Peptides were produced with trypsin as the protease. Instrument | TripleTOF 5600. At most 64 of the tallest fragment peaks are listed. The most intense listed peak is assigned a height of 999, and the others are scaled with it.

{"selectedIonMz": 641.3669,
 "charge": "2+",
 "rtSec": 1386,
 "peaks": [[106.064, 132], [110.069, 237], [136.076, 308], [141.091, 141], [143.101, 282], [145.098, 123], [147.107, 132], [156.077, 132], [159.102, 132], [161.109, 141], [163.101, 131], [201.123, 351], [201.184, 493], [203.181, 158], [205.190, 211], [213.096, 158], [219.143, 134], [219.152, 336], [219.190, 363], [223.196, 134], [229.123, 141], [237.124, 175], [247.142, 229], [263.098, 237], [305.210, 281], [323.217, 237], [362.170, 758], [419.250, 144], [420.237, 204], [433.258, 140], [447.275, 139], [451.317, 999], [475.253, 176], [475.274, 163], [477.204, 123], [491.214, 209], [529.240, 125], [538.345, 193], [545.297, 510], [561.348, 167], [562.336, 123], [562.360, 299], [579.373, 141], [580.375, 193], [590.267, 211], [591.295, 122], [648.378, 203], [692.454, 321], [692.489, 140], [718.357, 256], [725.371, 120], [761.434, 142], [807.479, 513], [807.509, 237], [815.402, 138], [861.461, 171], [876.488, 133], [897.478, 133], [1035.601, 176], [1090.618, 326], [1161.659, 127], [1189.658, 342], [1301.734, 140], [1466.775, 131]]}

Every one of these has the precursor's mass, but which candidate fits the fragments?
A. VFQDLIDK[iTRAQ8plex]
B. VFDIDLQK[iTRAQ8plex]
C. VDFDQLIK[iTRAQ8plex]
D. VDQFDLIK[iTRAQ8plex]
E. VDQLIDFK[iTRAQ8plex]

The answer is B. Matches (b and y ions) = 3 for A, 8 for B, 3 for C, 1 for D and 1 for E.

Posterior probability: 0.99
Interpreted peaks: 451.317 = y1; 579.373 = y2; 692.454 = y3; 807.479 = y4; 1035.601 = y6; 247.142 = b2; 362.170 = b3; 475.253 = b4; 219.152 = a2; 491.214 = int(FDID); 305.210 = cleaved tag